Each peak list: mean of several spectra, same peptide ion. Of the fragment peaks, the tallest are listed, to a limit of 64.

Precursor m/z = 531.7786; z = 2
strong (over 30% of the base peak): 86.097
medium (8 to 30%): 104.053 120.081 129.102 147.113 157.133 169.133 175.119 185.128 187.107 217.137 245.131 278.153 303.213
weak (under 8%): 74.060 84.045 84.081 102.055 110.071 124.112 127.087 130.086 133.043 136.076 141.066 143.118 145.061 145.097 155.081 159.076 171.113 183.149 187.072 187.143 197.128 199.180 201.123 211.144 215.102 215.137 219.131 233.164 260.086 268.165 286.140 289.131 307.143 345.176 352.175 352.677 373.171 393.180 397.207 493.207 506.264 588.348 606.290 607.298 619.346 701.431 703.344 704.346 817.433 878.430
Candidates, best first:
#1 LASGDLLDMK	secure
PTMs: none
Elemental formula: C45H79N11O16S
Monoisotopic mass: 1061.5427 Da
Cleavages seen: 6 of 9
Order taken from the database: L1-A2, S3-D5
Assigned peaks:
84.081  imm. K-NH3
86.097  imm. L/I
104.053  imm. M
129.102  y(1)-H2O
130.086  y(1)-NH3
141.066  internal AS-H2O
145.061  internal SG
147.113  y(1)
157.133  a(2)
159.076  internal AS
185.128  b(2)
260.086  internal SGD
278.153  y(2)
286.140  internal GDL
373.171  internal SGDL
393.180  y(3)
506.264  y(4)
619.346  y(5)
878.430  y(8)

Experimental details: Taxonomy: Escherichia coli. Fragmentation technique: HCD.